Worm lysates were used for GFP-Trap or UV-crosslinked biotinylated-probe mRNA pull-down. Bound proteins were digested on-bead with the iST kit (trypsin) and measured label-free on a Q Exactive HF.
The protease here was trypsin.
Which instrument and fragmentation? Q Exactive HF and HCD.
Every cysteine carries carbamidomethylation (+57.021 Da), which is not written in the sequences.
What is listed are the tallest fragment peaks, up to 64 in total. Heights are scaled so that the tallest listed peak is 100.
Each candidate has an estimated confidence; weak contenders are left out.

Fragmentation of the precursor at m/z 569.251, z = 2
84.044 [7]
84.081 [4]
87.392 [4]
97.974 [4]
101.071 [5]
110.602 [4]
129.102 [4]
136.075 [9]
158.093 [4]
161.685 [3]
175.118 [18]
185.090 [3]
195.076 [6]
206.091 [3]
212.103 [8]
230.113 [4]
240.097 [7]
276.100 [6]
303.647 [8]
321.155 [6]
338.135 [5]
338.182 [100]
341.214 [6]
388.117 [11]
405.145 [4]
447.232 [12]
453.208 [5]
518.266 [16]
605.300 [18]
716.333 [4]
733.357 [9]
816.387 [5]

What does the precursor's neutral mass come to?
Take the m/z, subtract 1.00728, multiply what remains by 2, and you get 1136.487 Da.

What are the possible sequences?
QEM[Oxidation]QSAGSQR
Confidence: confident

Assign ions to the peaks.
m/z 84.044: E-18 immonium
m/z 101.071: a1
m/z 158.093: y1-17
m/z 175.118: y1
m/z 230.113: a2
m/z 240.097: b2-18
m/z 388.117: b3-17
m/z 405.145: b3
m/z 447.232: y4
m/z 518.266: y5
m/z 605.300: y6
m/z 716.333: y7-17
m/z 733.357: y7

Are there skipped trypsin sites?
None present.

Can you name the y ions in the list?
y1, y4, y5, y6 and y7.